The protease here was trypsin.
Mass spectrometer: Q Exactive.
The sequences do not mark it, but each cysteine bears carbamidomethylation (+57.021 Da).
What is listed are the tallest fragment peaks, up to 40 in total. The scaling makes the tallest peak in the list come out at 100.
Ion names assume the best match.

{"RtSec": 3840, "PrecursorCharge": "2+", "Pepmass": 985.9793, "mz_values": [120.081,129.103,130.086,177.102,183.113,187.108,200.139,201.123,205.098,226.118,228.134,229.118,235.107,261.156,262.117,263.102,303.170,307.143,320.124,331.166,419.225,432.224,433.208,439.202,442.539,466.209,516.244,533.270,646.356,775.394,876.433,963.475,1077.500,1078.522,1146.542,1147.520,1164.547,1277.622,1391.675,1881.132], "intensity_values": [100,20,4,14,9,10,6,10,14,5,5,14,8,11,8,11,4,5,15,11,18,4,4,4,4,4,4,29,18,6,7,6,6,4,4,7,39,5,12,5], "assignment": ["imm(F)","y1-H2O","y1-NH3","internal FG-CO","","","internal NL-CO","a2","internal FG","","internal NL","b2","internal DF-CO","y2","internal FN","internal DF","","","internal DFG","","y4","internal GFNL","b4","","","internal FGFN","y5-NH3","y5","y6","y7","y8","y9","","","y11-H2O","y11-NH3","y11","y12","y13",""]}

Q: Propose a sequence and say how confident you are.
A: LDFGFNLSNSTELNGTNK
Estimated confidence: 99%

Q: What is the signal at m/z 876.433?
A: The ion at m/z 876.433 is y8, corresponding to the last 8 residues (TELNGTNK), charge 1+.

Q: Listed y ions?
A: y2, y4, y5, y6, y7, y8, y9, y11, y12 and y13.